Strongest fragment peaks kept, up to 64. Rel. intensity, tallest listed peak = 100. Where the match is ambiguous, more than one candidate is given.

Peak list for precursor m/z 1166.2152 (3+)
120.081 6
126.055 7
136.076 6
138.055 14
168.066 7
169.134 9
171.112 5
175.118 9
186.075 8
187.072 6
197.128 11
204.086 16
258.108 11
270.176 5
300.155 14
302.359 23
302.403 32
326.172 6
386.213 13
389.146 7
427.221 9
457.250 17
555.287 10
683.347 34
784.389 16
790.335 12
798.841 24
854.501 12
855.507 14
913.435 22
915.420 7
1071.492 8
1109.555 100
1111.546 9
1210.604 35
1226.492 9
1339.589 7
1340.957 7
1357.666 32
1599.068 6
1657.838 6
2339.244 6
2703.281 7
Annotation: 175.118 y1, 386.213 y3, 457.250 y4, 683.347 y6, 784.389 y7, 913.435 y8, 1109.555 y10, 555.287 y10²⁺, 1210.604 y11, 1357.666 y12, 1226.492 b10, 1339.589 b11, 197.128 b2-H2O, 171.112 int LG, 187.072 int GE, 258.108 int QE, 300.155 int LGE, 326.172 int PVE, 389.146 int QEM, 427.221 int TPVE, 120.081 immonium F, 136.076 immonium Y
Possible sequences: {"LTYSQETC(cam)ENLQEMLGELFTPVETPEAPNR": 0.90}
Precursor mass error: +1.8 ppm; Matched intensity: 62%; Cleavages seen: 11 of 29; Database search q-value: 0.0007; Observed mass: 3495.624 Da; Stretches of unproven order: L1-N10, Q12-L18, P21-V22, P25-E26, P28-N29

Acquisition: The study's record names Mus musculus and Rattus norvegicus. Sample conditions: material: brain membrane fraction; treatment: none (input membranes); method: Q Exactive HF-X, HCD top25. Proteins were proteolysed with trypsin. MS/MS fragmentation: HCD.